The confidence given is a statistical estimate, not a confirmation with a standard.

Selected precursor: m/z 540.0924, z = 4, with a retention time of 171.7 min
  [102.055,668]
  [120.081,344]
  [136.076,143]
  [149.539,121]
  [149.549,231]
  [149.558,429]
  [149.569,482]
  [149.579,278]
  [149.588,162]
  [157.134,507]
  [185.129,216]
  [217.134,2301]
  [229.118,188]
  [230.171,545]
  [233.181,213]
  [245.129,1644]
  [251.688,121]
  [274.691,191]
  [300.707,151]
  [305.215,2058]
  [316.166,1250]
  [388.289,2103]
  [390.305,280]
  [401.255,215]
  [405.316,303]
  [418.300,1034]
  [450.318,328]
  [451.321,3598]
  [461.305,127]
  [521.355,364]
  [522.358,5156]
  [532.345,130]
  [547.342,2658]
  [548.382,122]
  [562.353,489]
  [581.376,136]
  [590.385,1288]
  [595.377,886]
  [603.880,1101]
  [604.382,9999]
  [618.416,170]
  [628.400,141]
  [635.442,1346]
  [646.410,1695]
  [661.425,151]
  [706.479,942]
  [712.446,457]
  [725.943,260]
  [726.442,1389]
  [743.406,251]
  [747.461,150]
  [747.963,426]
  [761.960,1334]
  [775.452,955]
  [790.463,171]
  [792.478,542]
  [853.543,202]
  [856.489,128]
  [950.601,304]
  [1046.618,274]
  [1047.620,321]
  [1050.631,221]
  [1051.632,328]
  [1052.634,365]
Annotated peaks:
y1+ +K[TMTpro]	451.321
y2+ +A	522.358
y3+ +I	635.442
y4+ +A	706.479
y5+ +F	853.543
y6+ +P	950.601
b1+ +[TMTpro]-I	418.300
b2+ +E	547.342
b3+ +V	646.410
b4+ +E	775.452
b5++ +K[TMTpro]	604.382
b7++ +PF	726.442
b8++ +A	761.960
y8-NH3++	747.963
b3-H2O+	628.400
b5-H2O++	595.377
a1+	390.305
a3+	618.416
a4+	747.461
internal AI-CO	157.134
internal AI	185.129
internal PF-CO	217.134
internal EV	229.118
internal PF	245.129
internal PFA	316.166
internal EK[TMTpro]	562.353
internal VEK[TMTpro]	661.425
internal EVEK[TMTpro]	790.463
immonium E	102.055
immonium F	120.081
intact tag	305.215
Suggested sequence: [TMTpro]-IEVEK[TMTpro]PFAIAK[TMTpro] (0.99)
Mods: a TMTpro tag on the N-terminus, a TMTpro tag on K5 and a TMTpro tag on K11 | Mass error: +0.7 ppm | Share of listed intensity explained: 77% | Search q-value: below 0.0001 | From protein: Peptidyl-prolyl cis-trans isomerase B (Ppib, P24369) | Taxon: Mus musculus | Residues whose order the peaks leave open: none

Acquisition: Taxonomy: Mus musculus. The protease used was trypsin. Acquisition details: instrument Orbitrap Fusion, fragmentation HCD.